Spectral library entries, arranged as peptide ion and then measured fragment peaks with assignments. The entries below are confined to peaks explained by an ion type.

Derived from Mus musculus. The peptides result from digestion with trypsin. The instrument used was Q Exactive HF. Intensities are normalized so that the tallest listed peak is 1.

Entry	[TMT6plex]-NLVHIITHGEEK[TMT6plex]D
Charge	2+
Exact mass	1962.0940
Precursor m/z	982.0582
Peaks
[110.072,0.16] <immonium H>
[195.088,0.02] <int HG>
[223.156,0.11] <int HI-28>
[230.170,0.59] <tag ion>
[237.135,0.05] <int VH>
[239.114,0.03] <int TH>
[251.150,0.08] <int HI>
[296.136,0.02] <int THG>
[316.218,0.11] <a1>
[324.130,0.03] <int HGE>
[344.213,0.78] <b1>
[350.219,0.09] <int LVH>
[364.234,0.04] <int HII>
[425.177,0.02] <int THGE>
[429.303,0.42] <a2>
[453.174,0.02] <int HGEE>
[457.297,1.00] <b2>
[463.303,0.03] <int LVHI>
[487.309,0.03] <int EK[TMT6plex]>
[491.303,0.20] <y2>
[528.371,0.17] <a3>
[539.345,0.02] <b3-17>
[556.366,0.98] <b3>
[602.338,0.04] <y3-18>
[620.346,0.17] <y3>
[665.430,0.21] <a4>
[673.370,0.03] <int GEEK[TMT6plex]>
[676.398,0.03] <b4-17>
[693.425,0.84] <b4>
[731.376,0.03] <y4-18>
[749.389,0.07] <y4>
[778.514,0.08] <a5>
[806.410,0.43] <y5>
[806.509,0.30] <b5>
[919.594,0.12] <b6>
[925.455,0.02] <y6-18>
[943.470,0.25] <y6>
[1002.630,0.06] <b7-18>
[1020.645,0.04] <b7>
[1026.501,0.03] <y7-18>
[1044.517,0.24] <y7>
[1157.598,0.20] <y8>
[1253.650,0.02] <y9-17>
[1270.685,0.09] <y9>
[1389.731,0.02] <y10-18>
[1390.745,0.02] <y10-18 M+1>
[1407.742,0.08] <y10>
[1408.748,0.09] <y10 M+1>
Chance of being right: 99%

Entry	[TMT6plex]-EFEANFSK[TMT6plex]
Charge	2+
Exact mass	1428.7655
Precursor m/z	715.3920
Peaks
[102.056,0.05] <immonium E>
[120.081,0.10] <immonium F>
[230.171,1.00] <tag ion>
[331.219,0.13] <a1>
[348.155,0.01] <int FEA>
[359.213,0.20] <b1>
[376.276,0.38] <y1>
[463.308,0.11] <y2>
[478.286,0.04] <a2>
[506.282,0.07] <b2>
[607.331,0.06] <a3>
[610.376,0.05] <y3>
[635.324,0.16] <b3>
[678.365,0.04] <a4>
[706.362,0.08] <b4>
[724.420,0.05] <y4>
[792.409,0.04] <a5>
[795.457,0.05] <y5>
[820.404,0.10] <b5>
[967.472,0.04] <b6>
[1071.565,0.03] <y7>
Chance of being right: 99%

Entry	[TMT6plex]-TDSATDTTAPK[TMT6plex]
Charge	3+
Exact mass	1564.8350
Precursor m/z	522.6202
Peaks
[145.098,0.02] <int AT-28>
[169.098,0.02] <int AP>
[173.093,0.02] <int AT>
[189.087,0.03] <int TD-28>
[199.072,0.08] <int TD-18>
[217.082,0.06] <int TD>
[230.171,0.69] <tag ion>
[237.168,0.26] <y2(2+)>
[331.218,0.08] <b1>
[345.198,0.02] <y8(3+)>
[376.276,0.59] <y1>
[446.245,0.35] <b2>
[473.329,1.00] <y2>
[505.283,0.06] <a3>
[515.266,0.10] <b3-18>
[533.278,0.51] <b3>
[544.367,0.11] <y3>
[576.320,0.20] <a4>
[586.308,0.02] <b4-18>
[604.315,0.38] <b4>
[645.413,0.02] <y4>
[677.367,0.03] <a5>
[687.352,0.13] <b5-18>
[705.364,0.17] <b5>
[802.378,0.02] <b6-18>
[820.391,0.29] <b6>
[903.427,0.08] <b7-18>
[1004.480,0.02] <b8-18>
Chance of being right: 99%